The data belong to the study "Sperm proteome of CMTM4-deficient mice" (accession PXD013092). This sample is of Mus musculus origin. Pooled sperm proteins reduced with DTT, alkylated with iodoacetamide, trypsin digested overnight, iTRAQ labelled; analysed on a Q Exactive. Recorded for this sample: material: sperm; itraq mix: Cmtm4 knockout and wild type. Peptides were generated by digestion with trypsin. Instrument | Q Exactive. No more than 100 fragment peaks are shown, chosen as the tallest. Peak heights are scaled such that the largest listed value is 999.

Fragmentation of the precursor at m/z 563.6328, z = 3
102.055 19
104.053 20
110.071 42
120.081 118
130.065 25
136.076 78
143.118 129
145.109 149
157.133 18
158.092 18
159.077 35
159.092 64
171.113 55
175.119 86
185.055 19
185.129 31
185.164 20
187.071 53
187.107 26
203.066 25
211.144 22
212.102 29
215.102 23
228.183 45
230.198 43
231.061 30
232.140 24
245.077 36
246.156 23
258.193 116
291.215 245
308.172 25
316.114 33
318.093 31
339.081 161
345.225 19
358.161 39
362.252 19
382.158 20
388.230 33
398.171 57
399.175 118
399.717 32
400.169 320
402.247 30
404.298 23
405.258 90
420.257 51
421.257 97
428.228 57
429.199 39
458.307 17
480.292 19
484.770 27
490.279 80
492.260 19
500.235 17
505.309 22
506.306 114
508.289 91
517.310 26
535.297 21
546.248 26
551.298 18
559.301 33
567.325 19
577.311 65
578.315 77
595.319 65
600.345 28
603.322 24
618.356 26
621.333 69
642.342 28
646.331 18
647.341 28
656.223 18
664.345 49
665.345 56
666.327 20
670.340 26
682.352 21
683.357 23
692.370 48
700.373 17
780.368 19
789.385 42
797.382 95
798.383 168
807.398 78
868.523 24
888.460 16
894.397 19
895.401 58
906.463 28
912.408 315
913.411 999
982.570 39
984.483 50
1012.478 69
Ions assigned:
immonium E 102.055
a2 143.118
tag ion 145.109
b2 171.113
y1 291.215
y2-NH3 388.230
y2 405.258
y3 506.306
y4-H2O 603.322
y4 621.333
a7 642.342
b7 670.340
y5 692.370
y6-H2O 789.385
y6 807.398
y7-H2O 888.460
y7 906.463
Best hit: GLADELALVDADTNK[iTRAQ4plex]
Probability: 99%
Modifications: an iTRAQ 4-plex tag on K15
Calculated monoisotopic mass: 1687.8750 Da
Error: +0.9 ppm
Share of listed intensity explained: 19%
Backbone bonds with an ion: 9 of 14
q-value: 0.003